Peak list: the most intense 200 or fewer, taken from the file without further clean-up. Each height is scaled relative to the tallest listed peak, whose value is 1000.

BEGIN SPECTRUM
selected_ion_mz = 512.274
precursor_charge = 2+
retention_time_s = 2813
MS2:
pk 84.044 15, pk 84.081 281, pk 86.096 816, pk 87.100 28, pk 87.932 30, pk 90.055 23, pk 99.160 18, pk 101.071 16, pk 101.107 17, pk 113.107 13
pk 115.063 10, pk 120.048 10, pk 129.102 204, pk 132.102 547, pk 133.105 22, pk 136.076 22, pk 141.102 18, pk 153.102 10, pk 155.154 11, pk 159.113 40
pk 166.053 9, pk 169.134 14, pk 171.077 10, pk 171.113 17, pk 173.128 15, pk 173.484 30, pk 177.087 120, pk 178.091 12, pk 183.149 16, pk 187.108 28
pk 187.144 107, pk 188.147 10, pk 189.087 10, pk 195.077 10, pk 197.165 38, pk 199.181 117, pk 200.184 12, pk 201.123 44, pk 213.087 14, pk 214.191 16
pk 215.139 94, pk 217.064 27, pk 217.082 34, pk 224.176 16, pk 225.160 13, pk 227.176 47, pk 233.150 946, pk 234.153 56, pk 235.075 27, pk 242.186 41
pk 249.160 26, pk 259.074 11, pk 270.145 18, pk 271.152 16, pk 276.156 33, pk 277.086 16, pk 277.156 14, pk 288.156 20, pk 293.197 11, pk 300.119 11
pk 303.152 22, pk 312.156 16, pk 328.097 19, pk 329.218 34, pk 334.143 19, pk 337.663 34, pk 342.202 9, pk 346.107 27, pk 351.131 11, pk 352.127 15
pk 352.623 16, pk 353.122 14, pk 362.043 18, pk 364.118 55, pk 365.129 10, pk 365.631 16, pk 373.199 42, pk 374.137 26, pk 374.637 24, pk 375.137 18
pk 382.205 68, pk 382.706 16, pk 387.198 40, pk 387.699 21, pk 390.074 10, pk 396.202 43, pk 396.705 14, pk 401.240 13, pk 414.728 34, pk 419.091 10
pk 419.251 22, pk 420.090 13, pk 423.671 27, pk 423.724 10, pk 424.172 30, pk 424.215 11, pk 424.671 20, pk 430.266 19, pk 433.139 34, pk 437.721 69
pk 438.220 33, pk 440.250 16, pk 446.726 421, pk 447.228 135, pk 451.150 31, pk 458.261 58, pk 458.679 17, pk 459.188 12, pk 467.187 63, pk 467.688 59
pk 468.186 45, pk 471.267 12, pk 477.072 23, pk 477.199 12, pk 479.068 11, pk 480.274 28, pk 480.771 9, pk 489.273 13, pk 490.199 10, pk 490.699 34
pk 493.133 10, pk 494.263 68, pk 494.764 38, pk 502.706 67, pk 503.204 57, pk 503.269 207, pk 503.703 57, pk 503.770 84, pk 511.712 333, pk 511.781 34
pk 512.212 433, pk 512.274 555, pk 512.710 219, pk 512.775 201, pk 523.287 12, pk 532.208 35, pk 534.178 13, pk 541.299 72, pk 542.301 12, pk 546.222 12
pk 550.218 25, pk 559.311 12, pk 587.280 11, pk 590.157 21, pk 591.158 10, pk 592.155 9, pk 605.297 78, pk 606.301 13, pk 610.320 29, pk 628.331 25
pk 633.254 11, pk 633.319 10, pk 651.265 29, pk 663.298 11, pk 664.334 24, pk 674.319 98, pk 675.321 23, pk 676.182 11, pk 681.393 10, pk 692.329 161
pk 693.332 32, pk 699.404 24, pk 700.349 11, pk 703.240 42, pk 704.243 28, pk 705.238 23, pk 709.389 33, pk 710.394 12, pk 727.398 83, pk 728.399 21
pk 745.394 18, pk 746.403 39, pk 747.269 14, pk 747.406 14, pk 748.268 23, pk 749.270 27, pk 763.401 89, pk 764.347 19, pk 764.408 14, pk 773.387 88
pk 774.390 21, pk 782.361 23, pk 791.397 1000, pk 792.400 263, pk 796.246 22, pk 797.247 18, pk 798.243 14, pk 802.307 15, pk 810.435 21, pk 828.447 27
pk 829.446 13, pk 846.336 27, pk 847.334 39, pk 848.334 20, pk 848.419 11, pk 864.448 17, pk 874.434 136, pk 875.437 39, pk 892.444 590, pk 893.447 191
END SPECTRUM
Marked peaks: 132.102 is y1 +L, 233.150 is y2 +T, 419.251 is y4 +SV, 782.361 is y7 +SEM(+15.99), 242.186 is b2 +KL, 329.218 is b3 +S, 458.261 is b4 +E, 605.297 is b5 +M(+15.99), 303.152 is b5++, 692.329 is b6 +S, 791.397 is b7 +V, 396.202 is b7++, 892.444 is b8 +T, 446.726 is b8++, 215.139 is y2-H2O, 401.240 is y4-H2O, 764.347 is y7-H2O, 224.176 is b2-H2O, 225.160 is b2-NH3, 440.250 is b4-H2O, 541.299 is b5-CH4SO, 628.331 is b6-CH4SO, 674.319 is b6-H2O, 337.663 is b6-H2O++, 727.398 is b7-CH4SO, 773.387 is b7-H2O, 387.198 is b7-H2O++, 828.447 is b8-CH4SO, 874.434 is b8-H2O, 437.721 is b8-H2O++, 101.107 is a1, 214.191 is a2, 430.266 is a4, 664.334 is a6, 763.401 is a7, 864.448 is a8, 480.274 is parent-CH4SO++, 503.269 is parent-H2O++, 512.274 is parent++, 159.113 is int SV-CO, 173.128 is int LS-CO, 187.108 is int SV, 189.087 is int SE-CO, 201.123 is int LS, 217.064 is int M(+15.99)S-H2O, 217.082 is int SE, 235.075 is int M(+15.99)S, 259.074 is int EM(+15.99)-H2O, 270.145 is int SVT-H2O, 277.086 is int EM(+15.99), 288.156 is int SVT, 334.143 is int M(+15.99)SV, 346.107 is int SEM(+15.99)-H2O, 364.118 is int SEM(+15.99), 451.150 is int SEM(+15.99)S, 477.199 is int LSEM(+15.99), 84.044 is immonium E-H2O, 84.081 is immonium K-NH3, 86.096 is immonium L/I, 87.100 is immonium L/I isotope, 133.105 is y1 isotope, 234.153 is y2 isotope, 387.699 is b7-H2O++ isotope, 396.705 is b7++ isotope, 438.220 is b8-H2O++ isotope, 447.228 is b8++ isotope, 480.771 is parent-CH4SO++ isotope, 503.770 is parent-H2O++ isotope, 512.775 is parent++ isotope, 542.301 is b5-CH4SO isotope, 606.301 is b5 isotope, 675.321 is b6-H2O isotope, 693.332 is b6 isotope, 728.399 is b7-CH4SO isotope, 764.408 is a7 isotope, 774.390 is b7-H2O isotope, 792.400 is b7 isotope, 829.446 is b8-CH4SO isotope, 875.437 is b8-H2O isotope, 893.447 is b8 isotope
Likeliest peptide: KLSEM(+15.99)SVTL (prob. 99%)
Chemical formula: C43H78N10O16S
Calculated mass: 1022.5318 Da
Explained intensity: 68%
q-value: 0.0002
From protein: Kinesin-like protein KIF1A (KIF1A, Q12756)
Precursor neutral mass: 1022.533 Da

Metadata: Sample from Homo sapiens. Proteolytic digestion was not part of the sample preparation. Fragment spectra were generated by HCD and measured on Orbitrap Fusion.